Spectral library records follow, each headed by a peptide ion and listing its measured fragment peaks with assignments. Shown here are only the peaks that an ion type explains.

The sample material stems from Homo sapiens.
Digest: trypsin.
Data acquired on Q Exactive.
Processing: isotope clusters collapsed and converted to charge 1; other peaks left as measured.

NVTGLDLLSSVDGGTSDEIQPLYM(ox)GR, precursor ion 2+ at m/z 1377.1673
136.077 64 [imm. Y]
175.120 126 [y1]
186.125 155 [a2]
214.120 213 [b2]
232.142 158 [y2]
286.143 74 [internal-GLD]
354.180 80 [b4-H2O]
372.191 78 [b4]
379.178 149 [y3]
387.190 339 [internal-TGLD]
399.227 57 [internal-GLDL]
468.250 76 [b5-NH3]
478.247 93 [y4-CH4SO]
485.275 65 [b5]
542.242 144 [y4]
582.292 61 [b6-H2O]
583.280 62 [b6-NH3]
600.303 176 [b6]
688.383 690 [y6-CH4SO]
695.376 58 [b7-H2O]
696.362 153 [b7-NH3]
713.388 238 [b7]
752.380 1000 [y6]
809.452 114 [b8-NH3]
816.442 206 [y7-CH4SO]
826.474 161 [b8]
880.442 278 [y7]
1058.571 202 [y9-CH4SO]
1122.561 107 [y9]
1324.629 120 [y11]
1361.683 97 [y12-CH4SO]
1475.723 577 [y14-CH4SO]
1539.717 225 [y14]
1590.751 502 [y15-CH4SO]
1654.748 249 [y15]
1753.822 119 [y16]
1776.861 366 [y17-CH4SO]
1840.867 94 [y17]
1863.885 726 [y18-CH4SO]
1927.882 215 [y18]
2040.976 134 [y19]
2205.078 66 [y21-CH4SO]
Estimated confidence: 0.99